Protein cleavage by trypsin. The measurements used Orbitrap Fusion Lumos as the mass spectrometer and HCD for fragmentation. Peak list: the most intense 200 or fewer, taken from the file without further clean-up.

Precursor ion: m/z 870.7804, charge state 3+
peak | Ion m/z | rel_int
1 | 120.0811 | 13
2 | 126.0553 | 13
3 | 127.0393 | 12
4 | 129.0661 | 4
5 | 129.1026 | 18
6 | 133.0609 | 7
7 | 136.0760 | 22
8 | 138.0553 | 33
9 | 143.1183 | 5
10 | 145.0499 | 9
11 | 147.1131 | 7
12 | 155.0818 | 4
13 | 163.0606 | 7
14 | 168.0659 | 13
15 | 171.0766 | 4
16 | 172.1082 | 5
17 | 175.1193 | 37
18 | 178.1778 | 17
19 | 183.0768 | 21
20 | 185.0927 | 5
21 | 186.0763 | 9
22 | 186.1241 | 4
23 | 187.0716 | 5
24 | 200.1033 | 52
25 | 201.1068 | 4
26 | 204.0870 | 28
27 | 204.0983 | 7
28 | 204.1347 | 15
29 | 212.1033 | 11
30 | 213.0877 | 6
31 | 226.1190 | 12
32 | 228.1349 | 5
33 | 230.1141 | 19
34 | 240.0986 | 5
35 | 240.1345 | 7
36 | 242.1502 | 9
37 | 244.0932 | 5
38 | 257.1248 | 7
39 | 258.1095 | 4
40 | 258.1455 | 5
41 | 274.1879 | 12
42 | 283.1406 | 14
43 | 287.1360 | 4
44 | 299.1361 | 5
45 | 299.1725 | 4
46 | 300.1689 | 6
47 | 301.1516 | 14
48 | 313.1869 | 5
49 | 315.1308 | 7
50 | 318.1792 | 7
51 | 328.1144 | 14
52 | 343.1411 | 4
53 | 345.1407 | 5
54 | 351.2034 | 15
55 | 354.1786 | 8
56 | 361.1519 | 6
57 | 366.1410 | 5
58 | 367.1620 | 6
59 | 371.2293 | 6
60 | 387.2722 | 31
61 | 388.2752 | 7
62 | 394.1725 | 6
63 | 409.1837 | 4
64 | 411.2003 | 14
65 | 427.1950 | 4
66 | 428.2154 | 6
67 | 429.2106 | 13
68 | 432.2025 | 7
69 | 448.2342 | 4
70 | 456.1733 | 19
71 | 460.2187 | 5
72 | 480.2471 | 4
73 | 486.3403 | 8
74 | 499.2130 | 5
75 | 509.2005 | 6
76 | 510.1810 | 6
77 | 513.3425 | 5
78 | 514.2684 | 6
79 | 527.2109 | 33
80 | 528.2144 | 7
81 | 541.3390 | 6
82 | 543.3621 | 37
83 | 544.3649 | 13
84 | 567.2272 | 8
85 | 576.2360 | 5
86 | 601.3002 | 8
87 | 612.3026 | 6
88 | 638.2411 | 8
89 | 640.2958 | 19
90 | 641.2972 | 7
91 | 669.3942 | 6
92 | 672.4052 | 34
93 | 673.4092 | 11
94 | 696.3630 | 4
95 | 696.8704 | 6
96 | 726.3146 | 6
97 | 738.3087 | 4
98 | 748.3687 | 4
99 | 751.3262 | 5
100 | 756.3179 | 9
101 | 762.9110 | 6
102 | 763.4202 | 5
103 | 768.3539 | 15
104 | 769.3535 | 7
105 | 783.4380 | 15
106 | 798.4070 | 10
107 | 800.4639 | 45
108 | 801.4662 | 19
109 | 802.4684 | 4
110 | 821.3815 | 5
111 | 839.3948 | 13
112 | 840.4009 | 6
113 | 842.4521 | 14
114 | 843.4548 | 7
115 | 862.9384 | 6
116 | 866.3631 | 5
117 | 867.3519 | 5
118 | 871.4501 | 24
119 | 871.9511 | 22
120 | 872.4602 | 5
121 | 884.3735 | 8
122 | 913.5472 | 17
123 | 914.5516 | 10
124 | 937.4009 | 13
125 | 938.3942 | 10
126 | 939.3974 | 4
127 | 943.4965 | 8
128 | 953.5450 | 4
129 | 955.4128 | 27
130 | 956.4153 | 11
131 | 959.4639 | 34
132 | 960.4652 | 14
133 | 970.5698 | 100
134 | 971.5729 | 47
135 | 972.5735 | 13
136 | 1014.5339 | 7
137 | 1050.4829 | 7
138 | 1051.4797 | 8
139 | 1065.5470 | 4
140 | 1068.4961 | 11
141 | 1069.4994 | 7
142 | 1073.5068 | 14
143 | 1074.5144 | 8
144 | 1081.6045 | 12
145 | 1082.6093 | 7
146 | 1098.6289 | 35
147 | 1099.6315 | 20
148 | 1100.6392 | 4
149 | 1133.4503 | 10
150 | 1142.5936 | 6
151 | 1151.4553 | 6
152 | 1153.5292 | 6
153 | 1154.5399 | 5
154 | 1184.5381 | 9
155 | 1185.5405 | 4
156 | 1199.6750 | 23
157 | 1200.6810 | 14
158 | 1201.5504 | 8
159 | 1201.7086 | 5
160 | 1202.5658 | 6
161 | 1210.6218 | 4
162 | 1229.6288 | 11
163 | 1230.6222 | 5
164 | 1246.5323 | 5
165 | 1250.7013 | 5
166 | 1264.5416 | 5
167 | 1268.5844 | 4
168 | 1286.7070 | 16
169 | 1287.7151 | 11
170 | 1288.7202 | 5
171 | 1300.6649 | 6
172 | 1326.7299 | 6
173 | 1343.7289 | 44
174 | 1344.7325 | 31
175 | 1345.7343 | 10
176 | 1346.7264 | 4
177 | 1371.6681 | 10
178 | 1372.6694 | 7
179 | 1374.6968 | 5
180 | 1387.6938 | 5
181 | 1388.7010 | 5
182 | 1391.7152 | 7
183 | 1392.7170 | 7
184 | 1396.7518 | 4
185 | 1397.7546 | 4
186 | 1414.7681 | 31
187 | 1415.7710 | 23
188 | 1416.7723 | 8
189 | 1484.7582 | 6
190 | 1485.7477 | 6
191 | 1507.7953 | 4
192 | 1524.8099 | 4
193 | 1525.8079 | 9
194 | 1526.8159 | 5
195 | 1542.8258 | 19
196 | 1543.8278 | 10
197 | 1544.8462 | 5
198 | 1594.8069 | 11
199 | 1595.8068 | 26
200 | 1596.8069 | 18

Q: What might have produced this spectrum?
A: AQTQPDDQAIQAGSTQGLQEGVLVR
Confidence: secure

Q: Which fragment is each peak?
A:
  129.0661 int. AG
  172.1082 a2
  175.1193 y1
  183.0768 b2-NH3
  185.0927 int. PD-CO
  187.0716 int. EG
  200.1033 b2
  201.1068 b2 M+1
  212.1033 int. QT-H2O
  213.0877 int. PD
  226.1190 int. QP
  230.1141 int. QT
  240.0986 int. QE-H2O
  242.1502 int. IQ
  244.0932 int. DQ
  257.1248 int. QAG
  258.1095 int. QE
  274.1879 y2
  283.1406 b3-H2O
  287.1360 int. TQG
  299.1725 int. QGL
  301.1516 b3
  313.1869 int. QAI
  315.1308 int. DQA
  328.1144 int. PDD
  387.2722 y3
  388.2752 y3 M+1
  411.2003 b4-H2O
  428.2154 int. DQAI
  429.2106 b4
  456.1733 int. QPDD
  486.3403 y4
  527.2109 int. PDDQA
  528.2144 int. PDDQA M+1
  543.3621 y5
  544.3649 y5 M+1
  640.2958 int. PDDQAI
  641.2972 int. PDDQAI M+1
  672.4052 y6
  673.4092 y6 M+1
  738.3087 b7-H2O
  756.3179 b7
  762.9110 y15-H2O 2+
  783.4380 y7-NH3
  800.4639 y7
  801.4662 y7 M+1
  802.4684 y7 M+2
  866.3631 b8-H2O
  867.3519 b8-NH3
  884.3735 b8
  913.5472 y8
  914.5516 y8 M+1
  937.4009 b9-H2O
  953.5450 y9-NH3
  955.4128 b9
  956.4153 b9 M+1
  970.5698 y9
  971.5729 y9 M+1
  972.5735 y9 M+2
  1050.4829 b10-H2O
  1051.4797 b10-NH3
  1068.4961 b10
  1069.4994 b10 M+1
  1081.6045 y10-NH3
  1082.6093 y10-NH3 M+1
  1098.6289 y10
  1099.6315 y10 M+1
  1100.6392 y10 M+2
  1199.6750 y11
  1200.6810 y11 M+1
  1286.7070 y12
  1287.7151 y12 M+1
  1288.7202 y12 M+2
  1343.7289 y13
  1344.7325 y13 M+1
  1345.7343 y13 M+2
  1346.7264 y13 M+3
  1396.7518 y14-H2O
  1397.7546 y14-H2O M+1
  1414.7681 y14
  1415.7710 y14 M+1
  1416.7723 y14 M+2
  1524.8099 y15-H2O
  1525.8079 y15-NH3
  1526.8159 y15-NH3 M+1
  1542.8258 y15
  1543.8278 y15 M+1

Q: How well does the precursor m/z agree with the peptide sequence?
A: The theoretical value, m/z 870.7755, yields a relative error of +5.7 ppm.

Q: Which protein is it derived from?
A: A-kinase anchor protein 5 (Akap5, D3YVF0, Mus musculus), residues 158 to 182.

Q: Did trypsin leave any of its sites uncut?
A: No, none.

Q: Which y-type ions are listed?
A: y1, y2, y3, y4, y5, y6, y7, y8, y9, y10, y11, y12, y13, y14 and y15.